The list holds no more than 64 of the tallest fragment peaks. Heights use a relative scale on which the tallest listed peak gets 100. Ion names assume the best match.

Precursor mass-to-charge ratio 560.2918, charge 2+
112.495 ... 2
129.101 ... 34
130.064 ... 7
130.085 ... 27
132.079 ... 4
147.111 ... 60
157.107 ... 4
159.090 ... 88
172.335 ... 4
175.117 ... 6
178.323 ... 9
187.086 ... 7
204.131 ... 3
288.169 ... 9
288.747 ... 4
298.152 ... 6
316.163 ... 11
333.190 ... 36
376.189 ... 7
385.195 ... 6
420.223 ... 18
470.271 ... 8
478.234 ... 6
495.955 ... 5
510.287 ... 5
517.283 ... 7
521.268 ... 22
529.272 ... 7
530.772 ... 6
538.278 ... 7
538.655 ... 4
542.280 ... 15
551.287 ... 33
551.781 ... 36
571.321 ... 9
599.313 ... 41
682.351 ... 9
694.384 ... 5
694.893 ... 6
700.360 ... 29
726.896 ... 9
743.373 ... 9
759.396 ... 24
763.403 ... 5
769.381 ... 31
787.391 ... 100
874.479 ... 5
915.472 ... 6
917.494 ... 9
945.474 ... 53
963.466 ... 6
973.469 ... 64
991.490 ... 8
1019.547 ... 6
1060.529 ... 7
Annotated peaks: y1 at 147.11, y2 at 333.19, y3 at 420.22, y4 at 521.27, y8 at 963.47, b4 at 470.27, b5 at 599.31, b6 at 700.36, b7 at 787.39, b8 at 973.47, y1-H2O at 129.10, y1-NH3 at 130.09, y2-NH3 at 316.16, b6-H2O at 682.35, b7-H2O at 769.38, b7-H2O^2 at 385.20, b8-H2O^2 at 478.23, a5 at 571.32, a7 at 759.40, a8 at 945.47, prec-H2O^2 at 551.29, prec-NH3^2 at 551.78, imm W at 159.09
Best candidate: REALETSWK (almost certain, 99%)
Chemical formula: C49H78N14O16; Mass error: -2.7 ppm; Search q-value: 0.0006; From protein: Uncharacterized protein (FGENESH: predicted gene_7.472, A0A0K3CLZ6); Measured neutral mass: 1118.569 Da

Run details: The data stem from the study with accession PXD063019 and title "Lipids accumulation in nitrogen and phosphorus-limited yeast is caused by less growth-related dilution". The study covers Yarrowia lipolytica and Rhodotorula toruloides. The sample: strain: IFO0880; material: cells; method: label-free data-dependent acquisition, Orbitrap Fusion Lumos. Proteolysis was carried out with trypsin. Fragmentation was done with HCD.